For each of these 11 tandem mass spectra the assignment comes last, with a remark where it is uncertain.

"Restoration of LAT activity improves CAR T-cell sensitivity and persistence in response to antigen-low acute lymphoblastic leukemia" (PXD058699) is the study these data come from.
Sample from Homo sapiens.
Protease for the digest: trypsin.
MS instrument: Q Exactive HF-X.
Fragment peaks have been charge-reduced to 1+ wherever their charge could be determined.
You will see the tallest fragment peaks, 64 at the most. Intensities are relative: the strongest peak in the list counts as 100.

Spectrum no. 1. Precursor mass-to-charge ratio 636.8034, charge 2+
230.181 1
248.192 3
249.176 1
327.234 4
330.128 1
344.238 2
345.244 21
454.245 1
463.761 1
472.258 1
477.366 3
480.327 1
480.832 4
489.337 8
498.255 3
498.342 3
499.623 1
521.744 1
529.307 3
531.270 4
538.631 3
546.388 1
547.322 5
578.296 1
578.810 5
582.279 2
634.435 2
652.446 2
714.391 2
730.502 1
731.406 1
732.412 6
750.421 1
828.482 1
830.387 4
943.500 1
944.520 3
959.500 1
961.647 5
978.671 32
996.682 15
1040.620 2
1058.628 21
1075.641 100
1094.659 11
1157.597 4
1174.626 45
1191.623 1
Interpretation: GPQVYT(+79.97)MAPPK(+4.03) (confidence 35%)
Explained peaks:
  230.181 y2-H2O
  248.192 y2
  327.234 y3-H2O
  345.244 y3
  547.322 y5
  830.387 b8-H3PO4

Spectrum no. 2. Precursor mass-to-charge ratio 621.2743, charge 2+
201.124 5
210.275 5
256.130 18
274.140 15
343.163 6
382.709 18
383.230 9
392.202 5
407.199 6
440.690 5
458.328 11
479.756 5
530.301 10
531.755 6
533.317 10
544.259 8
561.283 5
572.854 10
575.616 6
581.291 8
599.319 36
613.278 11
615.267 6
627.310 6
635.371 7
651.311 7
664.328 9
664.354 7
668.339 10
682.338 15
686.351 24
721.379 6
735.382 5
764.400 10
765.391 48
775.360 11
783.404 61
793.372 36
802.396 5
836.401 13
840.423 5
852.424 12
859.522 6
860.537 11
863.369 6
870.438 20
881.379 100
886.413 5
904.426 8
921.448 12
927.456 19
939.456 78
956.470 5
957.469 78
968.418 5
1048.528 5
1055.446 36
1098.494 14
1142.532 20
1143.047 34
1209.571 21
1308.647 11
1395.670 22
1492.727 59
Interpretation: SVSSPSS(+79.97)FTMK(+4.03) (confidence 90%); alternatively SVSSPS(+79.97)SFTMK(+4.03) (confidence 5%)
Modified residues: phosphorylation on S7 and a SILAC label on K11; Backbone bonds with an ion: 5 of 10; Protein's organism: Homo sapiens
Explained peaks (best match):
  256.130 b3-H2O
  274.140 b3
  343.163 b4-H2O
  383.230 y3
  392.202 y7-H3PO4++
  530.301 y4
  599.319 y5-H3PO4
  686.351 y6-H3PO4
  783.404 y7-H3PO4
  863.369 y7-H2O
  870.438 y8-H3PO4
  881.379 y7
  957.469 y9-H3PO4
  968.418 y8
  1055.446 y9

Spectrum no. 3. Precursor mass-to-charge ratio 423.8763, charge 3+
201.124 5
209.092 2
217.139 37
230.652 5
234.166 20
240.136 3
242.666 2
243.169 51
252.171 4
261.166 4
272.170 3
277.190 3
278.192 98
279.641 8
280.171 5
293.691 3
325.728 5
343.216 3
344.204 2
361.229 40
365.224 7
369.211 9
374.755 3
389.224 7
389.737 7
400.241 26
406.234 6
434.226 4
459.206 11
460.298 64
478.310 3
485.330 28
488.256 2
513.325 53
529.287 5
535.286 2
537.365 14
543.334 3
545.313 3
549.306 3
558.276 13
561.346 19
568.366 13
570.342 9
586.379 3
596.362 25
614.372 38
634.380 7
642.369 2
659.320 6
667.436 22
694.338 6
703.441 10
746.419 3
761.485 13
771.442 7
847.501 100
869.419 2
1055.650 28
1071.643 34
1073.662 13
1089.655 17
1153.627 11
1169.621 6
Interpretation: AR(+6.02)PS(+79.97)LTVT(+79.97)PR(+6.02) (confidence 99%)
Modified residues: a heavy SILAC label on R2, phosphorylation on S4, phosphorylation on T8 and a heavy SILAC label on R10; Backbone bonds with an ion: 5 of 9; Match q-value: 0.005; Protein's organism: Homo sapiens
Explained peaks:
  201.124 int. TV
  217.139 b2-NH3
  230.652 y4-H3PO4++
  234.166 b2
  261.166 y2-NH3
  278.192 y2
  279.641 y4++
  361.229 y3-H3PO4
  400.241 b4-H3PO4
  459.206 y3
  460.298 y4-H3PO4
  513.325 b5-H3PO4
  558.276 y4
  561.346 y5-H3PO4
  614.372 b6-H3PO4
  659.320 y5
  694.338 b6-H2O

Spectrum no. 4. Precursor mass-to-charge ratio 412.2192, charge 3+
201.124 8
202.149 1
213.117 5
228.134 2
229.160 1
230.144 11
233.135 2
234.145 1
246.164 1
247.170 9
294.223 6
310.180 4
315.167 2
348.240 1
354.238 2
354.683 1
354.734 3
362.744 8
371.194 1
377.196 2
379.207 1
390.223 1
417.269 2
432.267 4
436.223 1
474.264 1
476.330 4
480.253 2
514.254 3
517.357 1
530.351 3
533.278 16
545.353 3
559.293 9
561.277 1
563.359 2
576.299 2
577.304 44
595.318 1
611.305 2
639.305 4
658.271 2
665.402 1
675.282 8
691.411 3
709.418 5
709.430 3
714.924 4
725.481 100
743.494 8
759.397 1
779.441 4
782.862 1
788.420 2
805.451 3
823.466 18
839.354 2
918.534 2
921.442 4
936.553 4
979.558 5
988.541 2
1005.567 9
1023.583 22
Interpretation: LSINK(+4.03)PTS(+79.97)ER(+6.02) (confidence 80%); alternatively LSINK(+4.03)PT(+79.97)SER(+6.02) (confidence 20%)
Protein's organism: Homo sapiens
Explained peaks (best match):
  201.124 b2
  310.180 y2
  315.167 int. SIN
  379.207 y3-H3PO4
  480.253 y4-H3PO4
  561.277 y9++
  577.304 y5-H3PO4
  675.282 y5
  709.418 y6-H3PO4
  823.466 y7-H3PO4
  921.442 y7
  936.553 y8-H3PO4
  1023.583 y9-H3PO4

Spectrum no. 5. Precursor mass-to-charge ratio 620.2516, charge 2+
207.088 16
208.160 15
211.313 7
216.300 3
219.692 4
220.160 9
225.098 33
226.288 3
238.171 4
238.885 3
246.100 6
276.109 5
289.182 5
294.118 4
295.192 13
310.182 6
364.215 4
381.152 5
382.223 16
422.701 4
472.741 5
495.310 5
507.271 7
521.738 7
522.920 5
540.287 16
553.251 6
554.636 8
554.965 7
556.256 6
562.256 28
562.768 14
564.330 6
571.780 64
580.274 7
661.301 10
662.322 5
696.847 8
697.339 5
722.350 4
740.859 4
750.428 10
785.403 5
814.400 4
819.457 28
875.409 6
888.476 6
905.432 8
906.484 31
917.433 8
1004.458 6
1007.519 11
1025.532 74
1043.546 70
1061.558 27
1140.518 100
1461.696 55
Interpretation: HSS(+79.97)SVS(+79.97)LSSGK(+4.03) (confidence 85%); alternatively HSSS(+79.97)VS(+79.97)LSSGK(+4.03) (confidence 5%)
Modified residues: phosphorylation on S3, phosphorylation on S6 and a SILAC label on K11; Backbone bonds with an ion: 5 of 10; Protein's organism: Homo sapiens
Explained peaks (best match):
  207.088 b2-H2O
  208.160 y2
  225.098 b2
  294.118 b3-H3PO4
  295.192 y3
  364.215 y4-H2O
  381.152 b4-H3PO4
  382.223 y4
  495.310 y5
  564.330 y6-H3PO4
  750.428 y8-H3PO4
  917.433 y9-H3PO4
  1004.458 y10-H3PO4

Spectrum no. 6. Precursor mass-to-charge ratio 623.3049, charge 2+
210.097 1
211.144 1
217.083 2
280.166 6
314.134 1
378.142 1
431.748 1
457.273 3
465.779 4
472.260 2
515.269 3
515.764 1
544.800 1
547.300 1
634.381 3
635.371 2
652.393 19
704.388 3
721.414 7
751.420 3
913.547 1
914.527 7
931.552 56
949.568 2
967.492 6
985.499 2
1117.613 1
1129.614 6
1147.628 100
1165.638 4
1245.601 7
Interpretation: SEPIS(+79.97)PPR(+6.02)DR(+6.02) (confidence 85%)
Modified residues: phosphorylation on S5, a heavy SILAC label on R8 and a heavy SILAC label on R10; Backbone bonds with an ion: 3 of 9; Protein's organism: Homo sapiens
Explained peaks:
  217.083 b2
  314.134 b3
  378.142 int. PIS(+79.97)
  472.260 int. PPR(+6.02)D
  515.269 y8++
  634.381 y5-H2O
  635.371 y5-NH3
  652.393 y5
  721.414 y6-H3PO4
  931.552 y8-H3PO4
  967.492 b9-H3PO4
  1245.601 precursor

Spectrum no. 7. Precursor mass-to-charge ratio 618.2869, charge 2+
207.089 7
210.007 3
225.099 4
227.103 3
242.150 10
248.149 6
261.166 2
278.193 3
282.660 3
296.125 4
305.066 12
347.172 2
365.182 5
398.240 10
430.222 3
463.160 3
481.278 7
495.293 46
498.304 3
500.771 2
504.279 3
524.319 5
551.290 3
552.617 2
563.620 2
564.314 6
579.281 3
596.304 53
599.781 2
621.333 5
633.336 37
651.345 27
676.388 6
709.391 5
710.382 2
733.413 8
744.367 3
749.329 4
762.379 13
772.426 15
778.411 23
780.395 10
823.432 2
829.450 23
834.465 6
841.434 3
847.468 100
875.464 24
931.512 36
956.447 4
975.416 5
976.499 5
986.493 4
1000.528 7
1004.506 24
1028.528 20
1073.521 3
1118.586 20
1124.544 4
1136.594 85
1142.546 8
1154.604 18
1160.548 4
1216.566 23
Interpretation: HS(+79.97)PTGPPGFPR(+6.02) (confidence 90%)
Modified residues: phosphorylation on S2 and a heavy SILAC label on R11; Backbone bonds with an ion: 5 of 10; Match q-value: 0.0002; Protein's organism: Homo sapiens
Explained peaks:
  207.089 b2-H3PO4
  261.166 y2-NH3
  278.193 y2
  305.066 b2
  500.771 y10-H3PO4++
  676.388 y6
  733.413 y7
  834.465 y8
  931.512 y9
  1000.528 y10-H3PO4

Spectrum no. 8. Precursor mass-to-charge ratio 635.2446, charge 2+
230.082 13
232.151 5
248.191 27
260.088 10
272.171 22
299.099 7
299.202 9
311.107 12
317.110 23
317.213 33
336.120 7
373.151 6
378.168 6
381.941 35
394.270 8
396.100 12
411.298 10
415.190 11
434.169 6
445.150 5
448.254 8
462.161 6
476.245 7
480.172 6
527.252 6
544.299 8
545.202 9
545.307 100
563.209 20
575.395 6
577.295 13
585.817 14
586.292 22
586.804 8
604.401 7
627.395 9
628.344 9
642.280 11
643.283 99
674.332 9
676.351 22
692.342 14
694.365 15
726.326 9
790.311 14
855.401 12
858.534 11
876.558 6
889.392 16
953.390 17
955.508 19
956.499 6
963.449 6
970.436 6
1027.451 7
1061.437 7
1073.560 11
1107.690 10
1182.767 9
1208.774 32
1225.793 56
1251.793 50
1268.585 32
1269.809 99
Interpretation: GSGDYM(+15.99)PMS(+79.97)PK(+4.03) (confidence 99%)
Modified residues: oxidation on M6, phosphorylation on S9 and a SILAC label on K11; Backbone bonds with an ion: 5 of 10; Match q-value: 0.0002; Protein's organism: Homo sapiens
Explained peaks:
  248.191 y2
  260.088 int. SGD
  299.099 b4-H2O
  317.110 b4
  317.213 y3-H3PO4
  336.120 int. GDY
  396.100 int. PMS(+79.97)
  415.190 y3
  448.254 y4-H3PO4
  462.161 b5-H2O
  480.172 b5
  545.307 y5-H3PO4
  563.209 b6-CH4SO
  643.283 y5
  692.342 y6-H3PO4
  726.326 y6-CH4SO
  790.311 y6
  855.401 y7-H3PO4
  953.390 y7
  970.436 y8-H3PO4
  1027.451 y9-H3PO4
  1061.437 y9-CH4SO

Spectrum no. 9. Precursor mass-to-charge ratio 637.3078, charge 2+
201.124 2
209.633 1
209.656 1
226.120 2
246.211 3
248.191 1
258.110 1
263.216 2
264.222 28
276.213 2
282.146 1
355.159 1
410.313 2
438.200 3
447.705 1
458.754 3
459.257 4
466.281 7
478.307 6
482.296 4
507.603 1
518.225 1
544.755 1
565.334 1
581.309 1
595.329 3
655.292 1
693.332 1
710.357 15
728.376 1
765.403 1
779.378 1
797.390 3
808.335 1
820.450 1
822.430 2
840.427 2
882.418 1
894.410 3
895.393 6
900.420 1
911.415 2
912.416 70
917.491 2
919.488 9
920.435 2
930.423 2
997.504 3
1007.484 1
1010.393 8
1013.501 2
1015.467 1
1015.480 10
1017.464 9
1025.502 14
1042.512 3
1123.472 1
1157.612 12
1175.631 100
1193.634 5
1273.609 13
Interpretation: R(+6.02)LSYS(+79.97)DSDLK(+4.03) (confidence 50%); alternatively R(+6.02)LS(+79.97)YSDSDLK(+4.03) (confidence 45%)
Protein's organism: Homo sapiens
Explained peaks (best match):
  246.211 y2-H2O
  264.222 y2
  276.213 b2
  466.281 y4
  581.309 y5
  595.329 b5-H3PO4
  710.357 b6-H3PO4
  797.390 b7-H3PO4
  808.335 b6
  900.420 y8-H3PO4
  912.416 b8-H3PO4
  1010.393 b8
  1013.501 y9-H3PO4
  1025.502 b9-H3PO4
  1123.472 b9
  1273.609 precursor

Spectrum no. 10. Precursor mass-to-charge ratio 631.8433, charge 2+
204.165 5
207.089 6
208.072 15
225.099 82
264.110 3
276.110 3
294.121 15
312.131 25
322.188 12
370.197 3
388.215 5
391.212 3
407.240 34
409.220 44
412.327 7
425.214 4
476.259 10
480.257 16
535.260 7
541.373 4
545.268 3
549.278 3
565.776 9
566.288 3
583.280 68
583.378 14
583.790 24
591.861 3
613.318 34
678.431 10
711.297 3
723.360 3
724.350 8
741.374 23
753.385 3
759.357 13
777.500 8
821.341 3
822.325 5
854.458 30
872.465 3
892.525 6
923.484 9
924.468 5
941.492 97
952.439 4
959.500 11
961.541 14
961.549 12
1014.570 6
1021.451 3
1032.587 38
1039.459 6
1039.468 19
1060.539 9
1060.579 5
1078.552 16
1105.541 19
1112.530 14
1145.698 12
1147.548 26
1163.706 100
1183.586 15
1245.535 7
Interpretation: K(+4.03)AS(+79.97)DVHEVR(+6.02)K(+4.03) (confidence 90%)
Modified residues: a SILAC label on K1, phosphorylation on S3, a heavy SILAC label on R9 and a SILAC label on K10; Backbone bonds with an ion: 8 of 9; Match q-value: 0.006; Protein's organism: Homo sapiens
Explained peaks:
  204.165 b2
  388.215 b4-H3PO4
  412.327 y3
  541.373 y4
  565.776 y9++
  678.431 y5
  753.385 b7-H3PO4
  777.500 y6
  892.525 y7
  961.549 y8-H3PO4
  1014.570 b9-H3PO4
  1032.587 y9-H3PO4
  1112.530 b9

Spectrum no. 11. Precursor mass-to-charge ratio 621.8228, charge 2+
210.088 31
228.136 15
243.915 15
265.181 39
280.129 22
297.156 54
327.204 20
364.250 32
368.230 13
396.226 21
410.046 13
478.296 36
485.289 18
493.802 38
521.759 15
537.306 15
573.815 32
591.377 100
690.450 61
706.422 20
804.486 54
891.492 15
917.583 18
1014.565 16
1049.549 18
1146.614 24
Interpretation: ASS(+79.97)LNVLNVGGK(+4.03) (confidence 85%); alternatively AS(+79.97)SLNVLNVGGK(+4.03) (confidence 15%)
Modified residues: phosphorylation on S3 and a SILAC label on K12; Backbone bonds with an ion: 7 of 11
Explained peaks (best match):
  228.136 int. LN
  265.181 y3
  327.204 int. LNV
  364.250 y4
  478.296 y5
  493.802 y10-H3PO4++
  537.306 y11-H3PO4++
  591.377 y6
  690.450 y7
  804.486 y8
  917.583 y9